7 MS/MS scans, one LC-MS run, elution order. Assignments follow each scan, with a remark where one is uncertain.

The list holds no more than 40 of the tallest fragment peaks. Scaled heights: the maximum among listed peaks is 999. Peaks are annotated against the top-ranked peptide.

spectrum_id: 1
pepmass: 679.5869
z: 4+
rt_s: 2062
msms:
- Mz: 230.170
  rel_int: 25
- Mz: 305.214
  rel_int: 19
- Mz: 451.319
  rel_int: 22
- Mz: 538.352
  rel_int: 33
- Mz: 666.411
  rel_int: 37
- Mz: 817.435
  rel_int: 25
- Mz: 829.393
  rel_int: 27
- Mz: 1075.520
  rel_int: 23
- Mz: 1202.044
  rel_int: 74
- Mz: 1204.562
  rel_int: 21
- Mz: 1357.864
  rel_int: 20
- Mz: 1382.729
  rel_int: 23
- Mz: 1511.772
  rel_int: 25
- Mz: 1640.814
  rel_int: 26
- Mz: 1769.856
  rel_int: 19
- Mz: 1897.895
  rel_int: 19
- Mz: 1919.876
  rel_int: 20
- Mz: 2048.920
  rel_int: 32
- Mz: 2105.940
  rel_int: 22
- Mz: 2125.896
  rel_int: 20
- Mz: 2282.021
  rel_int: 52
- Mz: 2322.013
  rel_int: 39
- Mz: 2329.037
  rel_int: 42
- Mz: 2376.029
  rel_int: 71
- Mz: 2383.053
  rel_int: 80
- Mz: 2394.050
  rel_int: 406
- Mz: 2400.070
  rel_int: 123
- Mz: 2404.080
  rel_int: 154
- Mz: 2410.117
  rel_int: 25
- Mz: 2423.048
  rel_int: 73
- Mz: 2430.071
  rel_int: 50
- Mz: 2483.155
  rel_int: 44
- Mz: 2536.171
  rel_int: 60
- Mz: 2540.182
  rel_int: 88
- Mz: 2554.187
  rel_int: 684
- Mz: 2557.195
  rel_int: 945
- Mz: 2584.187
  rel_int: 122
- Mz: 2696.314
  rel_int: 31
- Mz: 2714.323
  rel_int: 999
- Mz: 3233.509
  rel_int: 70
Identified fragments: 305.214 is tag ion, 451.319 is y(1), 538.352 is y(2), 666.411 is y(4), 817.435 is y(5), 1075.520 is y(7), 1204.562 is y(8), 1382.729 is b(6), 1511.772 is b(7), 1640.814 is b(8), 1769.856 is b(9)
Plausible peptides:
1. [TMTpro]-K[TMTpro]EEEEEEEEEEGASK[TMTpro] with a sodium ion in place of a proton (+21.982 Da); the site is not settled, 40%
Neutral mass: 2714.318 Da

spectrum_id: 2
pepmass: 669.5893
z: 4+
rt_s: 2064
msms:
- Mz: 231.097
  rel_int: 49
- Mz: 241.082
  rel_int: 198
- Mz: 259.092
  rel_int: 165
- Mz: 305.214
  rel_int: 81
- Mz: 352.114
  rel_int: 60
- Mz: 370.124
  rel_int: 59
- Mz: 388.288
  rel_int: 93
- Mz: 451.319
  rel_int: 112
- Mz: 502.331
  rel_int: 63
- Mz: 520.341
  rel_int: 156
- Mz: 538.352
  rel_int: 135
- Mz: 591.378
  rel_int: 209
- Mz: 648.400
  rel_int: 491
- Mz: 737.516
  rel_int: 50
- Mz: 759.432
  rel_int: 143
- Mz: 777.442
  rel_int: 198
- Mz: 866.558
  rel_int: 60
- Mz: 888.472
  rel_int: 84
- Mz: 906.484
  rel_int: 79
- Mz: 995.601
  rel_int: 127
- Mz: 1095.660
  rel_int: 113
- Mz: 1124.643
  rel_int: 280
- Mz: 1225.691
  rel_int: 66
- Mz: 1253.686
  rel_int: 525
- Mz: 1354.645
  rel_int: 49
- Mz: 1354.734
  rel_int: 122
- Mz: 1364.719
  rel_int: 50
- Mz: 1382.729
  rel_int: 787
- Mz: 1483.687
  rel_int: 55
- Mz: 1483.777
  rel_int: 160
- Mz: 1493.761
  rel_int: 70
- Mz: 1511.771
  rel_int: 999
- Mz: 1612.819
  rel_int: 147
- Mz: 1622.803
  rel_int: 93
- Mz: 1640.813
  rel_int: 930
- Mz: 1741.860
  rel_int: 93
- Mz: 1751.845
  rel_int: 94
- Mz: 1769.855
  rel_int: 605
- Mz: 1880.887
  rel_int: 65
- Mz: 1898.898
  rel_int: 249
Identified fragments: 231.097 is internal-EE-28, 241.082 is internal-EE-18, 259.092 is internal-EE, 305.214 is tag ion, 451.319 is y(1), 502.331 is y(2)-18, 520.341 is y(2), 591.378 is y(3), 648.400 is y(4), 737.516 is b(1), 759.432 is y(5)-18, 777.442 is y(5), 866.558 is b(2), 888.472 is y(6)-18, 906.484 is y(6), 995.601 is b(3), 1124.643 is b(4), 1225.691 is a(5), 1253.686 is b(5), 1354.734 is a(6), 1364.719 is b(6)-18, 1382.729 is b(6), 1483.777 is a(7), 1493.761 is b(7)-18, 1511.771 is b(7), 1612.819 is a(8), 1622.803 is b(8)-18, 1640.813 is b(8), 1741.860 is a(9), 1751.845 is b(9)-18, 1769.855 is b(9), 1880.887 is b(10)-18, 1898.898 is b(10)
Plausible peptides:
1. [TMTpro]-K[TMTpro]EEEEEEEEEEGAS[Dehydrated]K[TMTpro], 90%
Mass error: +0.1 ppm
Share of listed intensity explained: 93%
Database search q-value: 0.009
Neutral mass: 2674.328 Da

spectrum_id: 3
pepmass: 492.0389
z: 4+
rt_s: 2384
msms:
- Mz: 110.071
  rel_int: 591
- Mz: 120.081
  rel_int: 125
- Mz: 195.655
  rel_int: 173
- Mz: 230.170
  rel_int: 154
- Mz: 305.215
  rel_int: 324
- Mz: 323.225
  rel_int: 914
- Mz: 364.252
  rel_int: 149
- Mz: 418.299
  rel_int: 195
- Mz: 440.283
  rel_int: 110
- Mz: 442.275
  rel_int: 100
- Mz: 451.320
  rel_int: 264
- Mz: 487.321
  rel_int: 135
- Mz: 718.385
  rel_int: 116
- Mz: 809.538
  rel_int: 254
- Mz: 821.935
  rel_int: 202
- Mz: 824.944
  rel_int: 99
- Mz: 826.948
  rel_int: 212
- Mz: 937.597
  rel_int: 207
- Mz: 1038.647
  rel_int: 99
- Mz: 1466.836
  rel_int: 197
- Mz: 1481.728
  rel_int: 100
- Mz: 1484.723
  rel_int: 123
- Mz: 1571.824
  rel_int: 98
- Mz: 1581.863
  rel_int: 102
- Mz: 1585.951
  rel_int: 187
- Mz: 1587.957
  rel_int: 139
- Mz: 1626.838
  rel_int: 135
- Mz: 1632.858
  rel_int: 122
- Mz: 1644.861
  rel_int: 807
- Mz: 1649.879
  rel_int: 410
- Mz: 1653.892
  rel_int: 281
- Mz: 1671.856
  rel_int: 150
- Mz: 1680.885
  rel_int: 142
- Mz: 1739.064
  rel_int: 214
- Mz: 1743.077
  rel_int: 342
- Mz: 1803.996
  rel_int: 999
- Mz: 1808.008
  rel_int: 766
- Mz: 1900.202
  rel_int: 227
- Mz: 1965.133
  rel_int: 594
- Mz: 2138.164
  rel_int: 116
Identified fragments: 110.071 is H immonium, 120.081 is F immonium, 305.215 is tag ion, 442.275 is b(1), 451.320 is y(1), 718.385 is b(3), 1965.133 is precursor
Plausible peptides:
1. [TMTpro]-HFELGGDK[TMTpro]K[TMTpro], carrying a sodium ion in place of a proton (+21.982 Da) at an undetermined site, 30%
Neutral mass: 1964.126 Da

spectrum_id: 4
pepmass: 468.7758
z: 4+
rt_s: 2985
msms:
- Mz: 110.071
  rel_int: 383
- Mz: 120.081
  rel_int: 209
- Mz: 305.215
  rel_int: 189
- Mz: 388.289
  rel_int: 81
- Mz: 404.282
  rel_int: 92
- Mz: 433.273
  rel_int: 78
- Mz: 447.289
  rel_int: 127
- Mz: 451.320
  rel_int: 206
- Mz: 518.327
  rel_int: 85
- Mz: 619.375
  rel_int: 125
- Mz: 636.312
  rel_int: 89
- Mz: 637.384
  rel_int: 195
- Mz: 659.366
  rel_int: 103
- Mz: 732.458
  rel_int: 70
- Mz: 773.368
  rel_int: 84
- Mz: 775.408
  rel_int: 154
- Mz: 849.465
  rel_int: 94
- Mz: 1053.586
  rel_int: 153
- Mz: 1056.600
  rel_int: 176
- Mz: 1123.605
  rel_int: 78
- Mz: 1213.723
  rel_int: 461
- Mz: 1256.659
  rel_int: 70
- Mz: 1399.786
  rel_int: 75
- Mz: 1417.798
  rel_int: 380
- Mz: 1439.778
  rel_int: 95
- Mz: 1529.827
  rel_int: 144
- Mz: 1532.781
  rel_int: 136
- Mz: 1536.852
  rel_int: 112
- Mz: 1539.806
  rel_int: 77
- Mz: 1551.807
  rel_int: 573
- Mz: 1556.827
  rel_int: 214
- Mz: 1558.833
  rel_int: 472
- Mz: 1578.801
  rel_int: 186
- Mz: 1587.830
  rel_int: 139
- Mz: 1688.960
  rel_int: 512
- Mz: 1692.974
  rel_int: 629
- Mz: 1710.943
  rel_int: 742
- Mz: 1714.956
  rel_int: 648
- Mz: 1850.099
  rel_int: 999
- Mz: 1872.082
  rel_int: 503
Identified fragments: 305.215 is tag ion, 404.282 is b(1), 451.320 is y(1), 518.327 is b(2), 619.375 is b(3), 659.366 is y(3), 732.458 is b(4), 1123.605 is y(7)-17, 1213.723 is b(8), 1872.082 is precursor
Plausible peptides:
1. [TMTpro]-VNTLIRPDGEK[TMTpro] plus a sodium ion in place of a proton (+21.982 Da), site not determined, 40%
Neutral mass: 1871.074 Da

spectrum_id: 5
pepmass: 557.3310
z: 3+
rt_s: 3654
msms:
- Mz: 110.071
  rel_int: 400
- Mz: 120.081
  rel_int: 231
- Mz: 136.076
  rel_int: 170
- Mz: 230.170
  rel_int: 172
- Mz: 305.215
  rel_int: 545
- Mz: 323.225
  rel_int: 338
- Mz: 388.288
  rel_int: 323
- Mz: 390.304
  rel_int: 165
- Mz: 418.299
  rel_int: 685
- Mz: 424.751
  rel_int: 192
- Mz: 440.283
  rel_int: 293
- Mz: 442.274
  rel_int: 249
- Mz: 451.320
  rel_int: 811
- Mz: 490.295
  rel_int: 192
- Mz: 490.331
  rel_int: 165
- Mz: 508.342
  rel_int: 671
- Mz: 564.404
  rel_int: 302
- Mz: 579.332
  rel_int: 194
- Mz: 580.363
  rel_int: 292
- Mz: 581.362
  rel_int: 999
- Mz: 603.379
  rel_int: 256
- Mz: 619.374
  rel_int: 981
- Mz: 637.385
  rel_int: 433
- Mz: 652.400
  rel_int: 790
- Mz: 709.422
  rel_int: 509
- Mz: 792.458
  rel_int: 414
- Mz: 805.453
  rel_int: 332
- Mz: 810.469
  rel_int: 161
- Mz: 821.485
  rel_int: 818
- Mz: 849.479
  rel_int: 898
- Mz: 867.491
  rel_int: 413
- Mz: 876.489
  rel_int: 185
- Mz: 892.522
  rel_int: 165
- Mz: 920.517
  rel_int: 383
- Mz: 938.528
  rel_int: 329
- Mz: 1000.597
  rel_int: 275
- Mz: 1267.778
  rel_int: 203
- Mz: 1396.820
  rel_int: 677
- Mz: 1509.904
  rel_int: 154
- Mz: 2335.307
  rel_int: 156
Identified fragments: 136.076 is Y immonium, 305.215 is tag ion, 390.304 is a(1), 418.299 is b(1), 451.320 is y(1), 490.331 is y(2)-18, 508.342 is y(2), 581.362 is b(2), 619.374 is y(3), 652.400 is b(3), 709.422 is b(4), 792.458 is b(5)-18, 810.469 is b(5), 849.479 is b(6)-18, 867.491 is b(6), 920.517 is b(7)-18, 938.528 is b(7)
Plausible peptides:
1. [TMTpro]-IYAGTGALE[Dehydrated]GK[TMTpro], 40%
2. [TMTpro]-IYAGT[Dehydrated]GALEGK[TMTpro], 5%
Neutral mass: 1668.971 Da

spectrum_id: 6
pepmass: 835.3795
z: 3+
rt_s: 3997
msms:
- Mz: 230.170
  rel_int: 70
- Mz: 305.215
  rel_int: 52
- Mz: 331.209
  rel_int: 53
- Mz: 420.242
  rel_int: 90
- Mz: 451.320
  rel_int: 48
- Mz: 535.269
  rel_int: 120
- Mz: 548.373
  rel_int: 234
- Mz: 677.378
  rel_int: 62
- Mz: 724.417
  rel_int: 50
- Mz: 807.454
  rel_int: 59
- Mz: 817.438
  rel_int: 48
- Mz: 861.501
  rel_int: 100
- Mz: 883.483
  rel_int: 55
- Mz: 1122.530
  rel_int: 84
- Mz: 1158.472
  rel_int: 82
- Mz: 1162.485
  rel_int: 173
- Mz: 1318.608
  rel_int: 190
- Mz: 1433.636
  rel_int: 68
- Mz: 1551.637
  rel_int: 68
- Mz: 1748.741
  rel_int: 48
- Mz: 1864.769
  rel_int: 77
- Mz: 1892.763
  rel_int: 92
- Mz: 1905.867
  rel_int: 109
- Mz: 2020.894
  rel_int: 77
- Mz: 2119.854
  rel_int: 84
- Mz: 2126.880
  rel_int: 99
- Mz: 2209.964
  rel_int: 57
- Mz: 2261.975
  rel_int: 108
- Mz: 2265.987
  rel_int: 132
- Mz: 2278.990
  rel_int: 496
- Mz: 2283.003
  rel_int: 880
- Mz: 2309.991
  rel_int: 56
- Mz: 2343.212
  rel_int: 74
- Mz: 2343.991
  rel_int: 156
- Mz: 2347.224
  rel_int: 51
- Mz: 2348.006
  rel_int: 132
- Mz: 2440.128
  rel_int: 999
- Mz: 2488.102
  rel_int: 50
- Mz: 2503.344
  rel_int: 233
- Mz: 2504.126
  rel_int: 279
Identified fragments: 305.215 is tag ion, 420.242 is b(1), 451.320 is y(1), 535.269 is b(2), 548.373 is y(2), 883.483 is y(5), 1122.530 is b(7)-64, 1318.608 is y(9), 1433.636 is y(10), 1892.763 is b(14)-64, 1905.867 is y(14)-64, 2020.894 is y(15)-64, 2504.126 is precursor
Plausible peptides:
1. [TMTpro]-DDM[Oxidation]IFEDC[Carbamidomethyl]GSMPSEPK[TMTpro], carrying a sodium ion in place of a proton (+21.982 Da) at an undetermined site, 40%
Neutral mass: 2503.117 Da

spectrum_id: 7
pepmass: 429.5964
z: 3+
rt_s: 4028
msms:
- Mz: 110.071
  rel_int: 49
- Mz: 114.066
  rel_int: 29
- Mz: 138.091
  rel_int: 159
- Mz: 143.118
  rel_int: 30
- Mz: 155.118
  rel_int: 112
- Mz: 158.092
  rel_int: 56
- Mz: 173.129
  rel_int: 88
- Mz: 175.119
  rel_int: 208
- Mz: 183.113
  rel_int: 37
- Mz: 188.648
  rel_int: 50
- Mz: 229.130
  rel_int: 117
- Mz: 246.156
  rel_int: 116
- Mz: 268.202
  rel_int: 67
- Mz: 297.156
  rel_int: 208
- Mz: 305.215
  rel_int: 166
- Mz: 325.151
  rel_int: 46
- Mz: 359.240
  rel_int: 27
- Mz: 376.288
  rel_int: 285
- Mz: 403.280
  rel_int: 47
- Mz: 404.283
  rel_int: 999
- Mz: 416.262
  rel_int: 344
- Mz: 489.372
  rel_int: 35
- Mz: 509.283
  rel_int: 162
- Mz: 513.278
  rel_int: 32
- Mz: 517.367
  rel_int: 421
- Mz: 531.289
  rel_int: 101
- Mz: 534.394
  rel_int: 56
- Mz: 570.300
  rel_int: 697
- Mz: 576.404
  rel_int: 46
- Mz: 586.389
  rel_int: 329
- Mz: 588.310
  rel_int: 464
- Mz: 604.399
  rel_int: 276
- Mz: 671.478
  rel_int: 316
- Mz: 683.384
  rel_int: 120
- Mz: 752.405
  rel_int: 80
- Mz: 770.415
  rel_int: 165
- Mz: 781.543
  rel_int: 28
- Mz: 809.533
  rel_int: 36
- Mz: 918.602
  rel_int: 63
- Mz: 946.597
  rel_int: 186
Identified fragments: 158.092 is y(1)-17, 175.119 is y(1), 229.130 is y(2)-17, 246.156 is y(2), 305.215 is tag ion, 325.151 is internal-IGD[Dehydrated]G, 359.240 is y(3), 376.288 is a(1), 404.283 is b(1), 416.262 is y(4), 489.372 is a(2), 513.278 is y(5), 517.367 is b(2), 570.300 is y(6), 576.404 is a(3), 586.389 is b(3)-18, 604.399 is b(3), 683.384 is y(7), 752.405 is y(8)-18, 770.415 is y(8)
Plausible peptides:
1. [TMTpro]-VLSIGD[Dehydrated]GIAR, 65%
Neutral mass: 1285.767 Da

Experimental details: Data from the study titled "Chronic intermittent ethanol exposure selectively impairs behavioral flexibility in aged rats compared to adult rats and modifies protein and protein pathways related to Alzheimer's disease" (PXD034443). The sample was sourced from Rattus norvegicus. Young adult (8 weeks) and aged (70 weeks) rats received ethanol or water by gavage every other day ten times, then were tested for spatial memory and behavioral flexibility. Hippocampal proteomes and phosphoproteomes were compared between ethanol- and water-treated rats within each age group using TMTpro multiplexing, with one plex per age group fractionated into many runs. Sample conditions: material: hippocampus; time: aged (70 weeks old at start); tmt mix: ethanol gavage and water gavage rats; fraction: 9. Protease for the digest: trypsin. Run on Q Exactive HF.